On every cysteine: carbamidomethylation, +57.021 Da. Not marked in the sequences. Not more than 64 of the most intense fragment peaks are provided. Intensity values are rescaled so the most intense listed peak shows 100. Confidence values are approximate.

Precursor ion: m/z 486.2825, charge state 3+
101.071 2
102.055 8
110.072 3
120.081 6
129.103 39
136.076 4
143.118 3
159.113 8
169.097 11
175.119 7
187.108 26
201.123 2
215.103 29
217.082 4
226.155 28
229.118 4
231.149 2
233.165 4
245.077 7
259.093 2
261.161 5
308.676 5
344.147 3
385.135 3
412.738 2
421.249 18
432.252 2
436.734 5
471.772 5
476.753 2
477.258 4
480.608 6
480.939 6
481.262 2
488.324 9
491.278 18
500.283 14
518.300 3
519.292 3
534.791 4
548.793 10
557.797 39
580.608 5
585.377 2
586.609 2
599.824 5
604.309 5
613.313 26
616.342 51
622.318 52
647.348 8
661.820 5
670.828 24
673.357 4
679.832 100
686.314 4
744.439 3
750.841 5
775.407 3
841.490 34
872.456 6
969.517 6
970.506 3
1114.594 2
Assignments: 175.119 [y1]; 518.300 [y4]; 647.348 [y5]; 775.407 [y6]; 872.456 [y7]; 436.734 [y7^2+]; 969.517 [y8]; 534.791 [y9^2+]; 488.324 [b4]; 585.377 [b5]; 480.608 [p-NH3^3+]; 101.071 [imm Q]; 102.055 [imm E]; 120.081 [imm F]; 480.939 [p-NH3^3+ iso1]
Rank 1: KFLVPPQESQKR
Confidence: 90%
Competing matches: nothing close
Modified residues: none
Theoretical neutral mass: 1455.8198 Da
Precursor mass error: +4.0 ppm
Intensity explained: 11%
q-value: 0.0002
Observed mass: 1455.826 Da
Probably mixed in: VDENGTPKPSSLGR, charge 3, m/z 486.25; its peaks: 215.103 [b2]; 344.147 [b3]; 519.292 [y5]; 616.342 [y6]; 744.439 [y7]; 841.490 [y8]

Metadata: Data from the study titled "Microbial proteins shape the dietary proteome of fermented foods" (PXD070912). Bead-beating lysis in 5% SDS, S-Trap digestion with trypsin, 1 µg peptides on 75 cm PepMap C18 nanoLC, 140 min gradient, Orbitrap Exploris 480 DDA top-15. Experimental condition: material: tempeh; extract: SDS lysate, S-Trap tryptic peptides. Digestion: trypsin. Fragment spectra were generated by HCD and measured on Orbitrap Exploris 480.